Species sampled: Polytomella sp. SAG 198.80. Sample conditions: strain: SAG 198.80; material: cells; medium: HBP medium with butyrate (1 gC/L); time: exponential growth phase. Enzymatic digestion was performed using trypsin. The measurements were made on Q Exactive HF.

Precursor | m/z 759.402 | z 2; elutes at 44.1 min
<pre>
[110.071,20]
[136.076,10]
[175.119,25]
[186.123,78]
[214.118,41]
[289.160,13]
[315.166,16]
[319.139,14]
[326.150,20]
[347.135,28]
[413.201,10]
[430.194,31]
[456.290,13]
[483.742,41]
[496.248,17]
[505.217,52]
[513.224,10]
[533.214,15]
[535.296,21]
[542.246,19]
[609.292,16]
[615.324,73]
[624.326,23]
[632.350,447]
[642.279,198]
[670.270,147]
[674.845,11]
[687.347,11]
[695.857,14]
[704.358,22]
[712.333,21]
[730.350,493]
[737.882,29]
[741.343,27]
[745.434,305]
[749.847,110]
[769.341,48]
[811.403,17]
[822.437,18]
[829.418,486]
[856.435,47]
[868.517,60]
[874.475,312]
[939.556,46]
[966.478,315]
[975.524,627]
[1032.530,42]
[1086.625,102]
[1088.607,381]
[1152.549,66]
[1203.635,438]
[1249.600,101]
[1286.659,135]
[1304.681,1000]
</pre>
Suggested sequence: NVTDLTELPFVNR (firm, 99%)
Modifications: none; Cleavages seen: 10 of 12; Protein: Acetolactate synthase small subunit (A6XGU4); Protein positions: 56-68; Precursor neutral mass: 1516.789 Da
Marked peaks: 175.12 (y1); 186.12 (a2); 214.12 (b2); 289.16 (y2); 315.17 (b3); 430.19 (b4); 535.30 (y4); 615.32 (y5-NH3); 632.35 (y5); 745.43 (y6); 874.48 (y7); 966.48 (b9-NH3); 975.52 (y8); 1088.61 (y9); 1203.64 (y10); 1304.68 (y11)